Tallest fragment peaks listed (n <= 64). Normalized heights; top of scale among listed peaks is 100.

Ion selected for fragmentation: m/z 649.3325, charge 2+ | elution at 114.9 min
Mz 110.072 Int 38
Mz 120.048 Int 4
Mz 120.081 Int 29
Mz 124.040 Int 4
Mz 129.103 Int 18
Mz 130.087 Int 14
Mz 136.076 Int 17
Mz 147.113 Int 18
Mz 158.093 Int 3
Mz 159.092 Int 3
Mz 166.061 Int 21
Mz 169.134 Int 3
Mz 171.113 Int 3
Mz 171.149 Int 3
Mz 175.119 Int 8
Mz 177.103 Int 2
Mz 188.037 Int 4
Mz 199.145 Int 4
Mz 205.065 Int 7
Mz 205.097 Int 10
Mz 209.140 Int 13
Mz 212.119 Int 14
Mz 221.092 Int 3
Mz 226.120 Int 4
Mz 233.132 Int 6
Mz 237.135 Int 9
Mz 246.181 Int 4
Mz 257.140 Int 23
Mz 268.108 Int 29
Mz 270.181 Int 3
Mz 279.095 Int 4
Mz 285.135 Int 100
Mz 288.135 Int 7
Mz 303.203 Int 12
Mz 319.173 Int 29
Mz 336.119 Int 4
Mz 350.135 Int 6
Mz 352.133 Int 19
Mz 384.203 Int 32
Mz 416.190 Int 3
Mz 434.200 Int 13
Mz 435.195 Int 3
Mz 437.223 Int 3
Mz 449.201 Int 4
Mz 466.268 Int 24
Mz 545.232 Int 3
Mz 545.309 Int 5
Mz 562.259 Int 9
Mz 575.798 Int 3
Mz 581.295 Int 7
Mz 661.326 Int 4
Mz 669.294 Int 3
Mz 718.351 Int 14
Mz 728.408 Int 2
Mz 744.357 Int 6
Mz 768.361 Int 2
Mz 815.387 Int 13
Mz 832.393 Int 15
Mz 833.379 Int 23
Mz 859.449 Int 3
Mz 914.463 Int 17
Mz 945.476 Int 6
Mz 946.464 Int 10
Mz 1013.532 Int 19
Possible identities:
1) FHVVAYDYGVK (prob. 99%)
Chemical formula: C63H88N14O16
Matched intensity: 61%
Backbone bonds with an ion: 10 of 10
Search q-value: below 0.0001
From protein: Carbamoyl phosphate synthase small chain (carA, A0ABR4R9T1)
Location: 198-208
Precursor neutral mass: 1296.650 Da
Residues whose order the peaks leave open: none
Labelled peaks: {"immonium H": 110.072, "immonium F": 120.081, "y1-H2O": 129.103, "y1-NH3": 130.087, "immonium Y": 136.076, "y1": 147.113, "VA internal": 171.113, "VV-CO internal": 171.149, "VV internal": 199.145, "HV-CO internal": 209.140, "YG internal": 221.092, "HV internal": 237.135, "y2": 246.181, "a2": 257.140, "VVA internal": 270.181, "b2": 285.135, "y3": 303.203, "DYG internal": 336.119, "AYD internal": 350.135, "b3": 384.203, "VAYD internal": 449.201, "y4": 466.268, "y10 2+": 575.798, "y5": 581.295, "y6": 744.357, "y7": 815.387, "b7": 832.393, "y8": 914.463, "y9": 1013.532}

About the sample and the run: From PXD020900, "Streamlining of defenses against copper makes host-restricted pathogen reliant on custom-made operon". Origin (species): Bordetella bronchiseptica. Enzymatic digestion was performed using trypsin. Recorded on Q Exactive.